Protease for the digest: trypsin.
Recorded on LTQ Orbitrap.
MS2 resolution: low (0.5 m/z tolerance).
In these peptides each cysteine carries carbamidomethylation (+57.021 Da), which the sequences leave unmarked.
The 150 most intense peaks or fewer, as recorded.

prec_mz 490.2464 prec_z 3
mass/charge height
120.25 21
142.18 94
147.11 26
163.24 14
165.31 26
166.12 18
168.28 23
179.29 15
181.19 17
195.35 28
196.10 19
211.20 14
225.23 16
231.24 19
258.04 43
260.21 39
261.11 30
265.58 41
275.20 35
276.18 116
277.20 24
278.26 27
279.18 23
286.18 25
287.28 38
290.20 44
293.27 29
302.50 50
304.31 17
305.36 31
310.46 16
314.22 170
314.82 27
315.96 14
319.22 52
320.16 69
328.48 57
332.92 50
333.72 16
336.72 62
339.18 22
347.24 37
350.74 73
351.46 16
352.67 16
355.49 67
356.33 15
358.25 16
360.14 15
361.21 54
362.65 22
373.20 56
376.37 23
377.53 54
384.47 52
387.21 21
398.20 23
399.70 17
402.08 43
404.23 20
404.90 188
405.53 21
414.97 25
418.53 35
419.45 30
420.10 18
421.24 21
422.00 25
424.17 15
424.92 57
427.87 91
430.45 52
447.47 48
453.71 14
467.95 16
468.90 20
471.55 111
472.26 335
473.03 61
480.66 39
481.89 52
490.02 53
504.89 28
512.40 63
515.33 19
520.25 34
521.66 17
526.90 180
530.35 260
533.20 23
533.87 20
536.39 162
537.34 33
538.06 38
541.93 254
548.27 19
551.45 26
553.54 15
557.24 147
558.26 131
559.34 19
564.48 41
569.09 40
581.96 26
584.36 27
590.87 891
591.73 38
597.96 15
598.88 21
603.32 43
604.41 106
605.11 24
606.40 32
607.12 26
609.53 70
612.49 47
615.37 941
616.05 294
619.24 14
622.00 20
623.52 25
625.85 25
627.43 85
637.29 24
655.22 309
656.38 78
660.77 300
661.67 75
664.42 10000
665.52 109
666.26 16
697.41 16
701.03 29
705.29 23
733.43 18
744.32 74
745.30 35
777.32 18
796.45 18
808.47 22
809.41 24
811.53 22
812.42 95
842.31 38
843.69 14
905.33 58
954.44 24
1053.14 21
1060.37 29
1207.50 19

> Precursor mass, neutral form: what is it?
1467.717 Da, obtained as 3 × (m/z − 1.00728).

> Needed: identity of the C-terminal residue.
Lysine (K)

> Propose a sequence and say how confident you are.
{"(ac)-VFKFPT(ph)PPGTQK": "confident, 98%"}

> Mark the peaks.
530.35 (y5); 541.93 (y10-H3PO4(2+)); 590.87 (y10(2+)); 615.37 (y11-H3PO4(2+)); 655.22 (y11-H2O(2+)); 664.42 (y11(2+))